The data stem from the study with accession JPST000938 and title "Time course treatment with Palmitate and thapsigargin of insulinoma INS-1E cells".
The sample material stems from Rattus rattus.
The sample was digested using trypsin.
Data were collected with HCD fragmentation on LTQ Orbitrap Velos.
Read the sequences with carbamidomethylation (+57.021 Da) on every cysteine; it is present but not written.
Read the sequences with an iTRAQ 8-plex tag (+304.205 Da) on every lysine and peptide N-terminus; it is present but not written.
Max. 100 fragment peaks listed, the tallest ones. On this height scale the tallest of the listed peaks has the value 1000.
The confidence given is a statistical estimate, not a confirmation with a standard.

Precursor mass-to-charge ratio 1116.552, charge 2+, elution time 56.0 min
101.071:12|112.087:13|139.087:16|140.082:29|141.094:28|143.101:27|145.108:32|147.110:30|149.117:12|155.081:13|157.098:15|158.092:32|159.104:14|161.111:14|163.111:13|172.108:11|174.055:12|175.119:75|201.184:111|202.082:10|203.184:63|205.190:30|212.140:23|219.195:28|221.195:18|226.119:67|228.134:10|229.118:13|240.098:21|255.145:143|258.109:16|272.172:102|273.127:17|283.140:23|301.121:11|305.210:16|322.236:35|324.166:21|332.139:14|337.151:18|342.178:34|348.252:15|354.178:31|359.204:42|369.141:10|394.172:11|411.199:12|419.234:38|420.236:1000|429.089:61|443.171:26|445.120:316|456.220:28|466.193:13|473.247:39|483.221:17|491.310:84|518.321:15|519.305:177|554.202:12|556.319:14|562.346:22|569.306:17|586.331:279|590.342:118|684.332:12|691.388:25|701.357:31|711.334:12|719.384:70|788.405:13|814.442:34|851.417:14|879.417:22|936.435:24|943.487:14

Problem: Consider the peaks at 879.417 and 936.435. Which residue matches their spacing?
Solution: A residue mass of 57.021, that of glycine (G), matches the observed gap of 57.018.

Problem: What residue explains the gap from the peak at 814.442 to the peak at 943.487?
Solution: Observed difference: 129.045. Matching residue: glutamate (E). Residue mass: 129.043.

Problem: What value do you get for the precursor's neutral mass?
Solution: 2231.089 Da, obtained as 2 × (m/z − 1.00728).

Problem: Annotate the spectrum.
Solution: 175.119 [y(1)], 272.172 [y(2)], 359.204 [y(3)], 473.247 [y(4)], 586.331 [y(5)], 701.357 [y(6)], 814.442 [y(7)], 943.487 [y(8)], 420.236 [b(1)], 519.305 [b(2)], 590.342 [b(3)], 719.384 [b(4)], 879.417 [b(5)], 936.435 [b(6)], 158.092 [y(1)-NH3], 255.145 [y(2)-NH3], 342.178 [y(3)-NH3], 456.220 [y(4)-NH3], 569.306 [y(5)-NH3], 684.332 [y(6)-NH3], 491.310 [a(2)], 562.346 [a(3)], 691.388 [a(4)], 851.417 [a(5)], 155.081 [internal GP], 202.082 [internal NS], 226.119 [internal PQ], 228.134 [internal LN], 229.118 [internal LD], 240.098 [internal QE-H2O], 258.109 [internal QE], 283.140 [internal GPQ], 354.178 [internal PQQ], 411.199 [internal GPQQ], 443.171 [internal CGPQ], 483.221 [internal PQQE], 711.334 [internal PQQELD], 101.071 [imm(Q)], 112.087 [imm(R-NH3)], 305.210 [cleaved tag]

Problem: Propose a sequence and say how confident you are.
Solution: DVAECGPQQELDLNSPR, 90%

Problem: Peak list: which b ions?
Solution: b1, b2, b3, b4, b5 and b6.

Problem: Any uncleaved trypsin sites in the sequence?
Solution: No missed sites.

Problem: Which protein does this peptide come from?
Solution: Mini-chromosome maintenance complex-binding protein (Mcmbp, B1H268, Rattus norvegicus), residues 104 to 120 (other genes whose proteins hold it: 1).

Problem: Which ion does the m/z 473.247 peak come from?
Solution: What appears at m/z 473.247 is y(4), namely the last 4 residues (NSPR), charge 1+.